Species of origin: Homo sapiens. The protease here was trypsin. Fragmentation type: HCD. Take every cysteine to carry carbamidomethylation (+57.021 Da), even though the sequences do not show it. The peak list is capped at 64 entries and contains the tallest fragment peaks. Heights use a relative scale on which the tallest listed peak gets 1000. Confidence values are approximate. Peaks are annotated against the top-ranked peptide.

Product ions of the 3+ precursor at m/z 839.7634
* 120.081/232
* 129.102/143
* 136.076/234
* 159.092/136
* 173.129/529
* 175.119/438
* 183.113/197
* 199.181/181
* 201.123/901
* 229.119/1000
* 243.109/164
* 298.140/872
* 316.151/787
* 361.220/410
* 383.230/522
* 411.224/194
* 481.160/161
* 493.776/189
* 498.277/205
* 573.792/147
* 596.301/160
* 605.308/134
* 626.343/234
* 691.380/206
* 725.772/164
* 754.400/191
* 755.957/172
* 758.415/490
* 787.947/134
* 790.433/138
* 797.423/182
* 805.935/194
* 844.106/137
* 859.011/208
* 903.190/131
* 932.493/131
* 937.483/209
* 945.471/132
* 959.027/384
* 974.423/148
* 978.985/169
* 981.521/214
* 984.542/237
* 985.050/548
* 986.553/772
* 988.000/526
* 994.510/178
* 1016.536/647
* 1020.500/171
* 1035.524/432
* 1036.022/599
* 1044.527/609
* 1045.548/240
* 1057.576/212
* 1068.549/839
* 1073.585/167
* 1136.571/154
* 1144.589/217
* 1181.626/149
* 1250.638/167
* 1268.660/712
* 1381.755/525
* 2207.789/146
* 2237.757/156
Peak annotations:
136.08,imm Y
175.12,y1
201.12,a2
229.12,b2
298.14,b3-H2O
316.15,b3
361.22,y3
411.22,b4-H2O
481.16,int(SDYD)
498.28,y4
626.34,y5
691.38,y12 2+
754.40,y6
978.99,y17-H2O 2+
981.52,y8
988.00,y17 2+
1035.52,y18-H2O 2+
1036.02,y18-NH3 2+
1044.53,y18 2+
1068.55,y9
1144.59,y20 2+
1181.63,y10
1250.64,y11-H2O
1268.66,y11
1381.76,y12
Peptide: LDSLLSDYDILSLSNIQQHSVR picked at isotope +1 - 0.90
Modified residues: none; Elemental formula: C109H178N30O38; Explained intensity: 54%; Taxon: Homo sapiens; Observed mass: 2516.268 Da (M+1 peak); Order taken from the database: L1-D2, S6-I10, N15-I16, S20-V21